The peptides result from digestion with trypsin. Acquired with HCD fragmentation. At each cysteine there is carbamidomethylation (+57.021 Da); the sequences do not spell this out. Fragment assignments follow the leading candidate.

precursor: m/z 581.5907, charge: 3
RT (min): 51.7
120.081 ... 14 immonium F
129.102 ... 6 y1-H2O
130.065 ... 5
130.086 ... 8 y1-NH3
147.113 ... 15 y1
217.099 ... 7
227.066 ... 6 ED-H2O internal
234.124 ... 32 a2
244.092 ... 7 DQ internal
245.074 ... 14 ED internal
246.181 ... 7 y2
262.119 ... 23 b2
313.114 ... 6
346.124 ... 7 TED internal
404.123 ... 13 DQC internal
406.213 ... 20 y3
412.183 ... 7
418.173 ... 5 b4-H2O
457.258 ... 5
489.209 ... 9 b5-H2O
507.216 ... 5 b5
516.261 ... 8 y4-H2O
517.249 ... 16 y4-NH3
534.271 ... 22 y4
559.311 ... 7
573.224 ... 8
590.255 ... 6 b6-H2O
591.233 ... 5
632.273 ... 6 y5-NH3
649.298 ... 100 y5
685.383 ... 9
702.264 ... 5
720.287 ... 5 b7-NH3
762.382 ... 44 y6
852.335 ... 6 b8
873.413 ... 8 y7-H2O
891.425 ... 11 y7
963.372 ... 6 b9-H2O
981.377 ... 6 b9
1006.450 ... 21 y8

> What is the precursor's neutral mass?
It comes to 1741.750 Da, via (m/z − 1.00728) × 3.

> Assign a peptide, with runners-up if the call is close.
* NFSSATEDEIDQCVK	99%

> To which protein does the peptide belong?
AT-rich interactive domain-containing protein 4A (ARID4A, P29374), residues 837 to 851.

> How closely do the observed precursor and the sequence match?
That is an error of +2.2 ppm, since the calculated m/z is 581.5894.